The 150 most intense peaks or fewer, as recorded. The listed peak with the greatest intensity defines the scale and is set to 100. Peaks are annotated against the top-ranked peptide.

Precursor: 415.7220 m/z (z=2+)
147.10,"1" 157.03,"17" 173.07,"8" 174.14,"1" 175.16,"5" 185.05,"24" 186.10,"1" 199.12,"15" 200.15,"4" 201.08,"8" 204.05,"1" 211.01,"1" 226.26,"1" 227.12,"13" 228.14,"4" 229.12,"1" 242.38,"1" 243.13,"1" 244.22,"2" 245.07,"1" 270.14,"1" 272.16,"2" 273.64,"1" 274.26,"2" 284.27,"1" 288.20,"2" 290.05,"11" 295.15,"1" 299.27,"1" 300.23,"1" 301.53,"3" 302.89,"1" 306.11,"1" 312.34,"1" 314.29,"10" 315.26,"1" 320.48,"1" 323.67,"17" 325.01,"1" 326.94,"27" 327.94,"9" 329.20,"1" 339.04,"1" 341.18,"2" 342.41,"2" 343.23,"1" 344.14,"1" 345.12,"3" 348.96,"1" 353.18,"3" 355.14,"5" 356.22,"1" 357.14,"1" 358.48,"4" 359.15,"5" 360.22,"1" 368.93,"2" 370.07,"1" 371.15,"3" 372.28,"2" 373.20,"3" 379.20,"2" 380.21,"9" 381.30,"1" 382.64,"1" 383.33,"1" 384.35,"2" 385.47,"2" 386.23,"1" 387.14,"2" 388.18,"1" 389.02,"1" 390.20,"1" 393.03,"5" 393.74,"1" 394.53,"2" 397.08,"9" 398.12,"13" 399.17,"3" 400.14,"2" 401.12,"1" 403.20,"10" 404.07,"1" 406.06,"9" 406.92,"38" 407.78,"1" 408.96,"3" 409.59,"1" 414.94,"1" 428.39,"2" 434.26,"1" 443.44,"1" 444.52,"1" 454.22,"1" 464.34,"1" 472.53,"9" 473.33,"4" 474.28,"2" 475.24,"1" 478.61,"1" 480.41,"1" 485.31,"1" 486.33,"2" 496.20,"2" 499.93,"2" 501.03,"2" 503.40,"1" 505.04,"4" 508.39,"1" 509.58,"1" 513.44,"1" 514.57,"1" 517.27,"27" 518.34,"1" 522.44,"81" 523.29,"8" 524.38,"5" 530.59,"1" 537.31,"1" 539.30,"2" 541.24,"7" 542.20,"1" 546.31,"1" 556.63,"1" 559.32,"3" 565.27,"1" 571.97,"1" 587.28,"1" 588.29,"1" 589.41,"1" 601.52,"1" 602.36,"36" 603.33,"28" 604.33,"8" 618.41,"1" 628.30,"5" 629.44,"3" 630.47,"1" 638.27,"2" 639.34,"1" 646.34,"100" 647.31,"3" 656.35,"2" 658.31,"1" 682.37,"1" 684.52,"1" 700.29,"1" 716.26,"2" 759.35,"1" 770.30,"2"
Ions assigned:
y1 175.16
y2 290.05
y3 403.20
y4 517.27
y5 646.34
y5++ 323.67
y6++ 380.21
b2 185.05
b3 314.29
b5 541.24
b6 656.35
a2 or y1-H2O 157.03
precursor-H2O++ 406.92
y3 M+1 404.07
y4 M+1 518.34
b5 M+1 542.20
y5 M+1 647.31
Sequences that fit:
  ALENIDR	99%
PTMs: none
Molecular formula: C34H59N11O13
Calculated mass: 829.4294 Da
Matched intensity: 38%
Cleavages seen: 6 of 6
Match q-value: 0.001
Neutral mass: 829.429 Da

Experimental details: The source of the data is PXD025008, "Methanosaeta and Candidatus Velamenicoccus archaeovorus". For digestion, trypsin was used. Instrument: LTQ Orbitrap Velos; fragmentation: CID. Fragment tolerance: 0.5 m/z.